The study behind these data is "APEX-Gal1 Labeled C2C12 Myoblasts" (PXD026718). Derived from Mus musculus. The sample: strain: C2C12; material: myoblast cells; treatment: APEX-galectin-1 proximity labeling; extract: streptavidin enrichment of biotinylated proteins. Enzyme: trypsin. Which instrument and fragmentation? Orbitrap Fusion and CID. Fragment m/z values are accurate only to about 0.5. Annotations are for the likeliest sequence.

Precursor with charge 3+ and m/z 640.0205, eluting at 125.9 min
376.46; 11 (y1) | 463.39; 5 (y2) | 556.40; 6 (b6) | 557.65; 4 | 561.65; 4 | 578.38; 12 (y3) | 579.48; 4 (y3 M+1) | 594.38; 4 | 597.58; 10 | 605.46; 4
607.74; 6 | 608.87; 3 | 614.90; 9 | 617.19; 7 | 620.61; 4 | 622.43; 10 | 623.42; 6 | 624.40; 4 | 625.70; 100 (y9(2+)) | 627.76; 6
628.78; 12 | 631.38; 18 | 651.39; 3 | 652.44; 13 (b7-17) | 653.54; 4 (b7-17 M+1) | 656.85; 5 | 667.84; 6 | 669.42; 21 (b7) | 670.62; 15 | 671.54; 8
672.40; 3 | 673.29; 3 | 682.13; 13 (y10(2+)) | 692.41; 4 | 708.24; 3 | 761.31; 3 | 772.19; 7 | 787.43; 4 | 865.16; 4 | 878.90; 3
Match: VLNASAIPEGQFIDSK[TMT6plex]
Confidence: 90%
Elemental formula: C83[13C]4H141N20[15N]O27
Theoretical neutral mass: 1917.0410 Da
Precursor mass error: -0.7 ppm
Matched intensity: 51%
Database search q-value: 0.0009